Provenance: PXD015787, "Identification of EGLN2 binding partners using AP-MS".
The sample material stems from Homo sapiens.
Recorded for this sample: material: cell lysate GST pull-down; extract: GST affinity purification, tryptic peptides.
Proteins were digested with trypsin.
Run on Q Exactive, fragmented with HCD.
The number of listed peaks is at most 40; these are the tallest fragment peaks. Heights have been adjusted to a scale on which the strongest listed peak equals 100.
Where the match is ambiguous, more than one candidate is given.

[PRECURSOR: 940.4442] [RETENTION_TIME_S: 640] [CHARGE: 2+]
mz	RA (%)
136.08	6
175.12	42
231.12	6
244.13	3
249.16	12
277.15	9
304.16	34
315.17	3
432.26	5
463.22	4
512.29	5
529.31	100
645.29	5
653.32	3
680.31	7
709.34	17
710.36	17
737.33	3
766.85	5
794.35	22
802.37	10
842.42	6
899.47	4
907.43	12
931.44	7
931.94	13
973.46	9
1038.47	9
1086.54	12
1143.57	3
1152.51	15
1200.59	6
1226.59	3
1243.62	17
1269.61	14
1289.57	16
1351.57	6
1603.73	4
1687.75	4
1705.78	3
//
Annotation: 529.31 -> y4; 175.12 -> y1; 304.16 -> y2; 794.35 -> y7; 710.36 -> b6-H2O; 709.34 -> y12^2+; 1289.57 -> y11; 1152.51 -> y10; 931.94 -> precursor-NH3^2+; 1086.54 -> b9; 249.16 -> a2; 907.43 -> y8; 802.37 -> y14^2+; 973.46 -> b8; 1038.47 -> y9; 277.15 -> b2; 931.44 -> precursor-H2O^2+; 680.31 -> y5; 842.42 -> b7; 1351.57 -> b12; 136.08 -> imm. Y; 1200.59 -> b11; 766.85 -> y13^2+; 512.29 -> y4-NH3; 645.29 -> y11^2+; 432.26 -> y3; 1687.75 -> b15-H2O; 463.22 -> b4; 1603.73 -> y14; 737.33 -> y6; 244.13 -> int. DK; 1705.78 -> b15; 315.17 -> int. ADK; 1143.57 -> b10
Top candidate: YIADKHNMLGGC(triox)PKER
Confidence: very likely
Precursor error: +1.2 ppm
Explained intensity: 90%
Cleavages seen: 14 of 15
Measured neutral mass: 1878.874 Da
Stretches of unproven order: Y1-I2